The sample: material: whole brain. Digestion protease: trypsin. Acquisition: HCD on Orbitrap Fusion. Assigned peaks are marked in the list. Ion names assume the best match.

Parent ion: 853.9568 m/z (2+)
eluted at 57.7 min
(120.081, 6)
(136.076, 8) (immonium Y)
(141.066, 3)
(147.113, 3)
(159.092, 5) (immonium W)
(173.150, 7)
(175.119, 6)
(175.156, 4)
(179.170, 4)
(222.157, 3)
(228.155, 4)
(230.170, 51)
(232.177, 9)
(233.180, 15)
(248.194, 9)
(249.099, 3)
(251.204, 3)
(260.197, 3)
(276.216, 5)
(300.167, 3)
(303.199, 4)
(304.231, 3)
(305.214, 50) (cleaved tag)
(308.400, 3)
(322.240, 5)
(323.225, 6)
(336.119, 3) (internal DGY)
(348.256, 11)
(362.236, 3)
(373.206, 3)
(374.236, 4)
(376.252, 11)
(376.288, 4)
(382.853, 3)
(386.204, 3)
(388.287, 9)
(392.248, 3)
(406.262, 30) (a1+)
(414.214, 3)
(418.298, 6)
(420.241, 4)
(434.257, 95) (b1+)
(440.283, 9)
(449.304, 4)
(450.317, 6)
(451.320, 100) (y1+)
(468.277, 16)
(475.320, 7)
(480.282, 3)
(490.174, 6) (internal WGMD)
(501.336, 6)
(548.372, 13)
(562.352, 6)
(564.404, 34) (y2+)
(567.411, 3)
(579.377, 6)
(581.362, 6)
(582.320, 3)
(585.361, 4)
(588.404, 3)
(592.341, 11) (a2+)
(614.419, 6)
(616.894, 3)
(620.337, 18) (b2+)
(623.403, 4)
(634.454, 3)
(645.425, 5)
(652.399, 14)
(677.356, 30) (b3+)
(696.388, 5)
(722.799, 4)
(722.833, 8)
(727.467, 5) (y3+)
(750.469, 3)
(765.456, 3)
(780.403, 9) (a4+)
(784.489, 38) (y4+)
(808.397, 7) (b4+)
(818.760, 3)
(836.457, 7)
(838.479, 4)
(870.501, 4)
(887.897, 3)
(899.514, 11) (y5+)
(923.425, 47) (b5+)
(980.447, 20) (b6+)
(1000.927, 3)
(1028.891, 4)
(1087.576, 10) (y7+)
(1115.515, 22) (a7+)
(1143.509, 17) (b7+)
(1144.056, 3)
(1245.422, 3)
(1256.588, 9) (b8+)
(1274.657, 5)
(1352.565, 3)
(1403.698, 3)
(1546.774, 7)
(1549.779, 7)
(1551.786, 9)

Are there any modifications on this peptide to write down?
Yes. To be listed: a TMTpro tag on the N-terminus and a TMTpro tag on K9.

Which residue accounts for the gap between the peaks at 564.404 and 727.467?
Gap: 163.063 | Match: tyrosine (Y) | Residue mass: 163.063

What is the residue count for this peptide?
The peptide is 9 residues long.

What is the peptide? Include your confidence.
{"[TMTpro]-EWGMDGYIK[TMTpro]": "99%"}

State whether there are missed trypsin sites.
No site was missed.

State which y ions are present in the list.
y1, y2, y3, y4, y5 and y7.

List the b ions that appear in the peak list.
b1, b2, b3, b4, b5, b6, b7 and b8.